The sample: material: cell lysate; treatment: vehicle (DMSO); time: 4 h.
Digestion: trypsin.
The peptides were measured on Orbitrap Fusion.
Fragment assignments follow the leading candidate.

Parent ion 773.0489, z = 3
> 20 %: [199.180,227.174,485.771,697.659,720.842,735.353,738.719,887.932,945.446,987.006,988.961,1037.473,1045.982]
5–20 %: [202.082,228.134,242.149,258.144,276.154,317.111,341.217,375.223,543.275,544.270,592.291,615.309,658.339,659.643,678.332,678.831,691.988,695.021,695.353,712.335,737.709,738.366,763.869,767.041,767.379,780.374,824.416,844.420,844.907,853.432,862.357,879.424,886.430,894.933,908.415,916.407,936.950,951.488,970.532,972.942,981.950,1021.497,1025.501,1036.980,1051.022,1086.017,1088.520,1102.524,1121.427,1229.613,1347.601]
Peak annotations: y2 276.154, y3 375.223, y7 970.532, y7^2+ 485.771, y10 1229.613, y10^2+ 615.309, y13^2+ 780.374, y14^2+ 844.420, y15^2+ 887.932, y16^2+ 945.446, y17^2+ 988.961, y17^3+ 659.643, y18^2+ 1045.982, y18^3+ 697.659, y19^2+ 1102.524, y19^3+ 735.353, b2 227.174, b3 341.217, b5 543.275, b10 1088.520, b13 1347.601, b18^2+ 1021.497, b19^2+ 1086.017, y2-H2O 258.144, y15-NH3^2+ 879.424, y18-H2O^2+ 1036.980, y18-NH3^2+ 1037.473, a2 199.180, p-H2O^3+ 767.041, int NS 202.082, int IN 228.134, int NSN(deam) 317.111, p-H2O^3+ 13C 767.379
Possible peptides:
1. IINSN(deam)SKNTDGSDYRYLVEK (near certain, 99%)
Precursor error: +0.6 ppm
Protein: Argininosuccinate lyase (GPL26_29645, A0AA41FMU1)
Residues: 513-532
Organism: Enterocloster citroniae
Measured neutral mass: 2316.125 Da
Stretches of unproven order: N8-D10, G11-D13, Y14-L17